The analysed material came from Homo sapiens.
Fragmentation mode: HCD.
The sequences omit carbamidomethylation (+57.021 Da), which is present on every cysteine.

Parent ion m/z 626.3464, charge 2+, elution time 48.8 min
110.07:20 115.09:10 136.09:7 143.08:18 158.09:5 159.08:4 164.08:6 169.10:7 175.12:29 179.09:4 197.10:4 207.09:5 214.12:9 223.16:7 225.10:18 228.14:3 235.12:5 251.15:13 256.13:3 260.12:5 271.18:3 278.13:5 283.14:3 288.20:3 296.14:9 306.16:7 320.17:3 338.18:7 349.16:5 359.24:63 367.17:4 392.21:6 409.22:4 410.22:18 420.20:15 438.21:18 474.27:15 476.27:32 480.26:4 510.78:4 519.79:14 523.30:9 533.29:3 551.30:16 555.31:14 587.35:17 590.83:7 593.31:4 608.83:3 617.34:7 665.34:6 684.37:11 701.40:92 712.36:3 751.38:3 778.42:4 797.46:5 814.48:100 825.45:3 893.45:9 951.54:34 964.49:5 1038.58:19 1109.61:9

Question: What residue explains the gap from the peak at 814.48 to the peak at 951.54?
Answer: It works out to 137.06, which fits histidine (H) (residue mass 137.06).

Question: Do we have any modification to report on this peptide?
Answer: Nope.

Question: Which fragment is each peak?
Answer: y1 +R (175.12); y2 +L (288.20); y3 +A (359.24); y4 +D (474.27); y5 +L (587.35); y6 +N (701.40); y7 +L (814.48); y8 +H (951.54); y8^2 (476.27); y9 +S (1038.58); y9^2 (519.79); y10 +A (1109.61); y10^2 (555.31); y11^2 +A (590.83); b2 +AA (143.08); b3 +A (214.12); b5 +SH (438.21); b6 +L (551.30); b7 +N (665.34); b8 +L (778.42); b9 +D (893.45); b10 +A (964.49); y1-17 (158.09); y2-17 (271.18); y6-17 (684.37); y7-17 (797.46); y9-18^2 (510.78); b4-18 (283.14); b5-18 (420.20); b6-18 (533.29); a2 (115.09); a5 (410.22); a6 (523.30); parent-18^2 (617.34); internal-AS (159.08); internal-SH-28 (197.10); internal-SH-18 (207.09); internal-HL-28 (223.16); internal-SH (225.10); internal-LN (228.14); internal-HL (251.15); internal-ASH-18 (278.13); internal-ASH (296.14); internal-SHL-18 (320.17); internal-SHL (338.18); internal-AASH (367.17); internal-ASHL (409.22); imm(H) (110.07)

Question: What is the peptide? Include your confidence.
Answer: {"AAASHLNLDALR": "99%"}

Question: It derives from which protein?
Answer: E3 ubiquitin-protein ligase TRIM32 (TRIM32, Q13049), residues 4 to 15.

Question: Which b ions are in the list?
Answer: b2, b3, b5, b6, b7, b8, b9 and b10.

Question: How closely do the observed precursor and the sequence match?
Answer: From the calculated m/z, 626.3438, an error of +4.1 ppm follows.

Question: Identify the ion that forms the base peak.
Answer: Ion y7 is the peak at m/z 814.48: the last 7 residues (LNLDALR), charge 1+.